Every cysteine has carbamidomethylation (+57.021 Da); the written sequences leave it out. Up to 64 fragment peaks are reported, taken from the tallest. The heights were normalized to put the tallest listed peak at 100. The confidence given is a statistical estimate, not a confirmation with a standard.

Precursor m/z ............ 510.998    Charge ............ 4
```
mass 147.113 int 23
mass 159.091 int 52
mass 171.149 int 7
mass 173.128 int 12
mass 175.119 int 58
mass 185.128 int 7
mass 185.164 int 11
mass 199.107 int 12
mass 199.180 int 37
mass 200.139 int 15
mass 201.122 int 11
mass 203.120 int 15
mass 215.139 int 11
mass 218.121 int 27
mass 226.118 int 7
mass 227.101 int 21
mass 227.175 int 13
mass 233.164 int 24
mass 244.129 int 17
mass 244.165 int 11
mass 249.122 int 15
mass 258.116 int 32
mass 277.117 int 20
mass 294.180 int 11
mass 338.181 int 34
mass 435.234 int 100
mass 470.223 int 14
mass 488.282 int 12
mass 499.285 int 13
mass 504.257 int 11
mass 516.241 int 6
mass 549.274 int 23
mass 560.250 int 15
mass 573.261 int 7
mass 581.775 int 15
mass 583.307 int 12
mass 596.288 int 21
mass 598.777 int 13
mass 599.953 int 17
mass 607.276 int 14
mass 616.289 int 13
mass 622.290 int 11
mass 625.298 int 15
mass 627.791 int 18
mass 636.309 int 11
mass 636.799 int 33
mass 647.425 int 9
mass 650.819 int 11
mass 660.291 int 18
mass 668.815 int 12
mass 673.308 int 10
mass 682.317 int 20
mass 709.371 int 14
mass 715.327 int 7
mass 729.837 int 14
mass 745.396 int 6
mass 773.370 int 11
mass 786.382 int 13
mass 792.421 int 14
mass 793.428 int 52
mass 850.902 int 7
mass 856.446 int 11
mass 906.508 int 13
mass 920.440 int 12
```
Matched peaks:
  175.119 y1 +R
  338.181 y2 +Y
  435.234 y3 +P
  218.121 y3++
  549.274 y4 +N
  636.309 y5 +S
  636.799 y11++
  729.837 y12++ +W
  786.382 y13++ +L
  850.902 y14++ +E
  244.129 b2 +KD
  470.223 b4 +PE
  583.307 b5 +L
  627.791 y11-H2O++
  226.118 b2-H2O
  227.101 b2-NH3
  159.091 immonium W
Rank 1: KDPELWGSVLLESNPYR, carrying a calcium ion in place of two protons (+37.947 Da) at an undetermined site
Confidence: high
Neutral mass: 2039.963 Da

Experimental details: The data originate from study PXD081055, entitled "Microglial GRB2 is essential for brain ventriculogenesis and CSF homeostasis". The sample under study is from Mus musculus. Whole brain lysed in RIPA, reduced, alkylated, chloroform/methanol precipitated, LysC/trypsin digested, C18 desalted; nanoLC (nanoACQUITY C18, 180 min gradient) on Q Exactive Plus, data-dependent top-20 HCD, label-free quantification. Sample conditions: material: whole brain; genotype: microglia-specific Grb2 knockout (Cx3cr1-Cre Grb2 fl/fl); health: hydrocephalus. Protease used: trypsin. Acquisition: HCD on Q Exactive Plus.